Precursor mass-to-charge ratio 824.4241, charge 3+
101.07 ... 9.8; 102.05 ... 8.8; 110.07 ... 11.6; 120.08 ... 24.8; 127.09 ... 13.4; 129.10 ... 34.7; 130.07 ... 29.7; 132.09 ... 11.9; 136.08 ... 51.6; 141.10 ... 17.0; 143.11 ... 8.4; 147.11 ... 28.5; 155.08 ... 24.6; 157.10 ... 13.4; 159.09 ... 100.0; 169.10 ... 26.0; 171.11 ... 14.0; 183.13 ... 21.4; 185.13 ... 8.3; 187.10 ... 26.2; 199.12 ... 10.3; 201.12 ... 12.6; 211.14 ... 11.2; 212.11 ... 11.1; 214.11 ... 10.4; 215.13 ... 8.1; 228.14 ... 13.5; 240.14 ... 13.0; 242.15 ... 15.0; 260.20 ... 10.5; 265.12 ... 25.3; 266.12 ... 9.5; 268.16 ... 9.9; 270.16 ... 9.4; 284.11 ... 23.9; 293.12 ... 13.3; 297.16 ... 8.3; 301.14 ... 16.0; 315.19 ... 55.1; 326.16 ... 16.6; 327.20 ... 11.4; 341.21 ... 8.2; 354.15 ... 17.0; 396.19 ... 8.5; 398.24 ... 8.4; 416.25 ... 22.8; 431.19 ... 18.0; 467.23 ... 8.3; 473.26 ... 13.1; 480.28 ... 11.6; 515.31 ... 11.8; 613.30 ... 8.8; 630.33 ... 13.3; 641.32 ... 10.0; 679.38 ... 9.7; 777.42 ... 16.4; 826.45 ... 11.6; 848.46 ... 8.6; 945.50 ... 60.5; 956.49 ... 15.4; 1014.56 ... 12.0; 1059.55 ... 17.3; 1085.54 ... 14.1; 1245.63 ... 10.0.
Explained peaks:
102.05  immonium E
120.08  immonium F
159.09  immonium W
228.14  b3
242.15  int. VAA
396.19  b5-18
398.24  y4-18
416.25  y4
431.19  int. PAFD
473.26  y9(2+)
515.31  y5
641.32  b7
777.42  y7
848.46  y8
945.50  y9
956.49  y19-18(2+)
1059.55  y10
1085.54  y21-17(2+)
1245.63  y11
Leading candidate: GGLGEQVAASGISVWNPAFDVTPAK [probable]
Modifications: none | Mass error: +0.5 ppm | Explained intensity: 35% | Cleavages seen: 9 of 24 | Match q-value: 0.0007 | Source protein: Methylthioribose-1-phosphate isomerase (KY290_033736, A0ABQ7U2J9) | Position in protein: 317-341 | Protein's organism: Solanum tuberosum | Neutral mass: 2470.250 Da

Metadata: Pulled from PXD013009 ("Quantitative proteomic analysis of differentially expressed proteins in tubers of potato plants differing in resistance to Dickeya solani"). The sample is from Solanum tuberosum. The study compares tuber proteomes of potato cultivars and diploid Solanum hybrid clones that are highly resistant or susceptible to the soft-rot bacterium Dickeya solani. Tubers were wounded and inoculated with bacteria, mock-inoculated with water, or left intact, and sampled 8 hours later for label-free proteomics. The sample: material: tuber tissue. Proteins were proteolysed with trypsin. The measurements were made on Q Exactive.